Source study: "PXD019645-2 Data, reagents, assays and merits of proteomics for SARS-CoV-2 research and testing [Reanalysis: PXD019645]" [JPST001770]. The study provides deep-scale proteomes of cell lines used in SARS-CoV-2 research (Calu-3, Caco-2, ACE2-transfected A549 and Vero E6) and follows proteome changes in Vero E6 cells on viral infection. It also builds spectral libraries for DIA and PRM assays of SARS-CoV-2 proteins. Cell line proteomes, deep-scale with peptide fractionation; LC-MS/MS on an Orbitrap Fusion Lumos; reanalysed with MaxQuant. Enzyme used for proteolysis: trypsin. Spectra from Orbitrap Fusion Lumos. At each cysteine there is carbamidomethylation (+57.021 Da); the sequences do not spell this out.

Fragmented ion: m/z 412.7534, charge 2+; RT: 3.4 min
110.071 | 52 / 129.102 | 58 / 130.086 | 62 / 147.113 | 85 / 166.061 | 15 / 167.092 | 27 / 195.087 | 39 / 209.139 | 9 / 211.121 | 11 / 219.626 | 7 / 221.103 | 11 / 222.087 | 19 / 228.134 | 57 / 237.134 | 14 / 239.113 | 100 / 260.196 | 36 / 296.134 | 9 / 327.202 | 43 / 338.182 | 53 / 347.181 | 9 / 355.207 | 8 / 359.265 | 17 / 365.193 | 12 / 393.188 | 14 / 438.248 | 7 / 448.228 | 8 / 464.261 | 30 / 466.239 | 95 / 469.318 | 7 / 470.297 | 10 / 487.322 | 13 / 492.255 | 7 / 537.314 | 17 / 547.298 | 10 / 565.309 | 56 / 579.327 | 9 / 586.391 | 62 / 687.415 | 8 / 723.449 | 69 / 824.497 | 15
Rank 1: THVQVIK (99%)
Modifications: none | Calculated monoisotopic mass: 823.4916 Da | Error: +0.8 ppm | Intensity explained: 85% | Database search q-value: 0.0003 | Order taken from the database: none
Peak labels:
110.071 | 52 <H immonium> / 129.102 | 58 <y1-H2O> / 130.086 | 62 <y1-NH3> / 147.113 | 85 <y1> / 166.061 | 15 <?> / 167.092 | 27 <?> / 195.087 | 39 <?> / 209.139 | 9 <internal-HV-CO> / 211.121 | 11 <a2> / 219.626 | 7 <?> / 221.103 | 11 <b2-H2O> / 222.087 | 19 <?> / 228.134 | 57 <internal-VQ> / 237.134 | 14 <internal-HV> / 239.113 | 100 <b2> / 260.196 | 36 <y2> / 296.134 | 9 <?> / 327.202 | 43 <internal-VQV> / 338.182 | 53 <b3> / 347.181 | 9 <?> / 355.207 | 8 <?> / 359.265 | 17 <y3> / 365.193 | 12 <internal-HVQ> / 393.188 | 14 <?> / 438.248 | 7 <a4> / 448.228 | 8 <b4-H2O> / 464.261 | 30 <internal-HVQV> / 466.239 | 95 <b4> / 469.318 | 7 <?> / 470.297 | 10 <y4-NH3> / 487.322 | 13 <y4> / 492.255 | 7 <?> / 537.314 | 17 <a5> / 547.298 | 10 <b5-H2O> / 565.309 | 56 <b5> / 579.327 | 9 <?> / 586.391 | 62 <y5> / 687.415 | 8 <?> / 723.449 | 69 <y6> / 824.497 | 15 <precursor>